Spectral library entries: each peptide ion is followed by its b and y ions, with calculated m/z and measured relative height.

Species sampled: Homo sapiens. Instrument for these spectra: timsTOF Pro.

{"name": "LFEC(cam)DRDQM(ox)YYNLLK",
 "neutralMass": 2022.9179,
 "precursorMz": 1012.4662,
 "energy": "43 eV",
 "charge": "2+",
 "x": [260.197, 261.160, 373.281, 390.202, 487.324, 550.233, 650.387, 665.260, 813.451, 936.388, 1064.447, 1088.545, 1203.571, 1211.482, 1374.545],
 "int": [67, 63, 53, 57, 100, 67, 62, 11, 79, 74, 44, 13, 24, 25, 15],
 "ann": ["y2", "b2", "y3", "b3", "y4", "b4", "y5", "b5", "y6", "b7", "b8", "y8", "y9", "b9", "b10"]}

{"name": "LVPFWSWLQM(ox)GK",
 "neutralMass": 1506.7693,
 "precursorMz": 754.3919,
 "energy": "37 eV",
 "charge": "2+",
 "x": [204.134, 213.160, 310.213, 351.170, 457.281, 479.228, 592.312, 730.392, 778.392, 865.424, 1051.503, 1157.614, 1198.571, 1295.624],
 "int": [48, 88, 46, 43, 35, 86, 91, 27, 100, 65, 84, 9, 48, 39],
 "ann": ["y2", "b2", "b3", "y3", "b4", "y4", "y5", "b6", "y6", "y7", "y8", "b9", "y9", "y10"]}

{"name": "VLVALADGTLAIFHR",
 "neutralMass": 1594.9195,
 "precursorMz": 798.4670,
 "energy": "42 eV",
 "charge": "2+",
 "x": [213.160, 312.178, 312.228, 383.265, 459.246, 496.349, 567.386, 572.330, 643.367, 756.452, 840.483, 857.499, 914.521, 1024.604, 1029.548, 1100.585, 1213.669, 1284.706, 1383.774],
 "int": [47, 28, 47, 91, 67, 44, 14, 71, 66, 16, 26, 30, 24, 27, 91, 100, 27, 6, 26],
 "ann": ["b2", "y2", "b3", "b4", "y3", "b5", "b6", "y4", "y5", "y6", "b9", "y7", "y8", "b11", "y9", "y10", "y11", "y12", "y13"]}

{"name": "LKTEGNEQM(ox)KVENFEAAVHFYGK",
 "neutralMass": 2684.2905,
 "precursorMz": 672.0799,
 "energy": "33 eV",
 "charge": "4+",
 "x": [242.186, 265.153, 326.166, 343.234, 367.198, 375.700, 446.737, 511.259, 514.266, 524.242, 584.793, 588.290, 641.814, 651.325, 702.345, 706.336, 750.393, 759.367, 772.384, 819.917, 821.430, 832.901, 892.468, 893.435, 900.442, 957.464, 1017.994, 1021.510, 1021.986, 1047.478, 1168.579, 1172.039, 1282.621],
 "int": [46, 39, 100, 31, 80, 17, 76, 68, 86, 31, 69, 51, 9, 65, 18, 33, 19, 33, 36, 40, 35, 43, 86, 40, 28, 54, 89, 34, 36, 35, 11, 27, 48],
 "ann": ["b2", "b5++", "y5++", "b3", "y3", "y6++", "y8++", "y9++", "y4", "b9++", "y10++", "b10++", "y11++", "y5", "b12++", "y12++", "y6", "b13++", "b7", "y14++", "y7", "b14++", "y8", "y15++", "b8", "y16++", "b18++", "y9", "y17++", "b9", "y10", "y20++", "y11"]}

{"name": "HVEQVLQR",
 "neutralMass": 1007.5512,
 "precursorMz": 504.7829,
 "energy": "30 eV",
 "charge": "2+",
 "x": [237.135, 366.177, 416.262, 494.236, 515.330, 593.304, 643.389, 706.388, 772.431, 834.447, 871.500],
 "int": [23, 14, 19, 20, 44, 8, 41, 12, 100, 29, 29],
 "ann": ["b2", "b3", "y3", "b4", "y4", "b5", "y5", "b6", "y6", "b7", "y7"]}

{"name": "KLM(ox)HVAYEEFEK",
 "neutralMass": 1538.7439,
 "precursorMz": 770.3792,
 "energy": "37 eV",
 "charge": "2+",
 "x": [276.155, 389.222, 423.224, 526.281, 552.266, 625.349, 681.309, 696.386, 844.372, 859.449, 915.409, 988.492, 1014.478, 1117.535, 1151.537, 1264.603, 1393.646, 1411.656],
 "int": [36, 23, 100, 38, 37, 49, 43, 6, 22, 34, 72, 11, 44, 47, 29, 35, 27, 19],
 "ann": ["y2", "b3", "y3", "b4", "y4", "b5", "y5", "b6", "y6", "b7", "y7", "b8", "y8", "b9", "y9", "b10", "b11", "y11"]}

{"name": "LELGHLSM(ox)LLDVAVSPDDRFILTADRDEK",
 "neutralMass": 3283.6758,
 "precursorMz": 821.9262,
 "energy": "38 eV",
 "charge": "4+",
 "x": [243.134, 356.218, 367.177, 413.239, 417.701, 449.229, 474.243, 505.771, 547.283, 550.298, 562.313, 604.320, 619.826, 663.382, 669.360, 682.370, 704.879, 733.348, 739.884, 750.414, 754.413, 797.397, 797.929, 834.395, 845.923, 846.455, 889.439, 897.450, 938.974, 947.479, 974.492, 1010.534, 1024.026, 1039.533, 1060.563, 1081.540, 1123.618, 1138.082, 1194.624, 1238.645, 1337.713, 1368.200, 1369.707, 1408.750],
 "int": [10, 5, 8, 8, 15, 33, 9, 20, 16, 10, 19, 2, 100, 6, 22, 9, 13, 7, 23, 8, 4, 14, 6, 7, 21, 8, 24, 22, 10, 6, 47, 9, 5, 6, 10, 8, 11, 22, 4, 5, 4, 11, 8, 6],
 "ann": ["b2", "b3", "y6++", "b4", "y7++", "b8++", "y8++", "b9++", "y4", "b5", "b10++", "y10++", "b11++", "b6", "b12++", "y11++", "b13++", "y6", "y12++", "b7", "b14++", "y13++", "b15++", "y7", "y14++", "b16++", "y15++", "b8", "y16++", "y8", "y17++", "b9", "y18++", "b19++", "y9", "y19++", "b10", "y20++", "y21++", "b11", "b12", "y24++", "b25++", "b13"]}

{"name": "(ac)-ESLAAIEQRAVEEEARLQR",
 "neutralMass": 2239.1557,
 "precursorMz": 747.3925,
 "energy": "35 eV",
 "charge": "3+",
 "x": [259.092, 372.177, 416.262, 670.346, 678.871, 884.436, 912.958, 935.000, 969.500, 991.543, 1033.529, 1210.643],
 "int": [71, 50, 46, 11, 55, 21, 45, 100, 28, 62, 47, 9],
 "ann": ["b2", "b3", "y3", "b12++", "y11++", "b8", "b16++", "y16++", "b17++", "y17++", "b18++", "b11"]}

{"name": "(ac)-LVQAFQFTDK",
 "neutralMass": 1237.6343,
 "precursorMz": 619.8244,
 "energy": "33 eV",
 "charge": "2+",
 "x": [255.170, 262.140, 363.187, 383.229, 454.266, 510.256, 601.334, 638.314, 729.393, 785.383, 856.420, 876.461, 984.479, 1083.547],
 "int": [45, 60, 86, 39, 47, 100, 65, 26, 32, 55, 46, 21, 43, 51],
 "ann": ["b2", "y2", "y3", "b3", "b4", "y4", "b5", "y5", "b6", "y6", "y7", "b7", "y8", "y9"]}

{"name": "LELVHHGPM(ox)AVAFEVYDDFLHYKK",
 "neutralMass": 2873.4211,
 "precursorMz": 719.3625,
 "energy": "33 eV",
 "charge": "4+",
 "x": [243.134, 275.208, 288.169, 356.218, 418.245, 438.271, 442.243, 455.286, 475.758, 515.761, 551.279, 575.330, 592.345, 600.813, 614.803, 636.332, 664.338, 688.414, 709.866, 728.859, 729.404, 774.387, 786.426, 802.393, 823.922, 835.482, 837.912, 883.478, 950.509, 962.967, 996.482, 1065.536, 1073.519, 1101.551, 1200.619, 1210.578, 1228.600, 1271.656, 1327.668, 1603.779],
 "int": [15, 32, 64, 50, 64, 41, 36, 21, 38, 34, 56, 29, 23, 54, 44, 100, 53, 15, 31, 30, 21, 23, 30, 81, 29, 15, 38, 5, 23, 29, 33, 25, 22, 30, 19, 12, 21, 21, 11, 35],
 "ann": ["b2", "y2", "y4++", "b3", "y6++", "y3", "b8++", "b4", "y7++", "b9++", "b10++", "y4", "b5", "b11++", "y9++", "b12++", "y10++", "y5", "b13++", "y11++", "b6", "b14++", "b7", "y12++", "b15++", "y6", "y13++", "b8", "y7", "b17++", "y16++", "y8", "y18++", "b10", "b11", "y20++", "y9", "b12", "y10", "y12"]}

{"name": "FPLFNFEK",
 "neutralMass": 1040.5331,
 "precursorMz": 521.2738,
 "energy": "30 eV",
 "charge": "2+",
 "x": [358.213, 423.224, 505.281, 537.267, 619.324, 684.335, 797.419, 894.472, 895.435],
 "int": [40, 38, 39, 50, 40, 100, 62, 20, 14],
 "ann": ["b3", "y3", "b4", "y4", "b5", "y5", "y6", "y7", "b7"]}

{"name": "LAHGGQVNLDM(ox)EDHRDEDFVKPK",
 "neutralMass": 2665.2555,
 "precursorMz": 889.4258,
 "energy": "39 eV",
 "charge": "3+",
 "x": [244.166, 322.187, 436.230, 564.289, 567.301, 618.397, 635.831, 663.357, 698.812, 777.400, 831.383, 845.392, 888.896, 890.484, 902.905, 1002.460, 1024.940, 1098.474, 1144.534, 1148.008, 1173.045, 1212.056],
 "int": [52, 85, 59, 33, 90, 49, 67, 31, 38, 10, 22, 50, 100, 35, 69, 49, 74, 64, 12, 47, 44, 56],
 "ann": ["y2", "b3", "b5", "b6", "y9++", "y5", "y10++", "b7", "b13++", "b8", "y13++", "b15++", "y14++", "b9", "b16++", "y16++", "b18++", "b19++", "y19++", "b20++", "y20++", "b21++"]}

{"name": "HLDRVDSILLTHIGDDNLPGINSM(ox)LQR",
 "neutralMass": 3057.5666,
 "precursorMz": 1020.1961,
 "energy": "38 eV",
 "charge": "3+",
 "x": [581.833, 650.329, 700.886, 736.374, 757.428, 829.912, 843.452, 898.441, 900.966, 936.490, 948.965, 957.987, 1005.507, 1014.529, 1031.530, 1049.574, 1063.055, 1162.107, 1162.658, 1258.657, 1373.684, 1400.765, 1442.735],
 "int": [75, 45, 79, 65, 30, 67, 52, 83, 91, 10, 41, 69, 65, 76, 100, 23, 30, 67, 38, 21, 57, 20, 56],
 "ann": ["b10++", "y5", "b12++", "b6", "b13++", "y15++", "b15++", "y16++", "b16++", "b8", "y17++", "b17++", "y18++", "b18++", "y9", "b9", "b19++", "y21++", "b10", "y11", "y12", "b12", "b26++"]}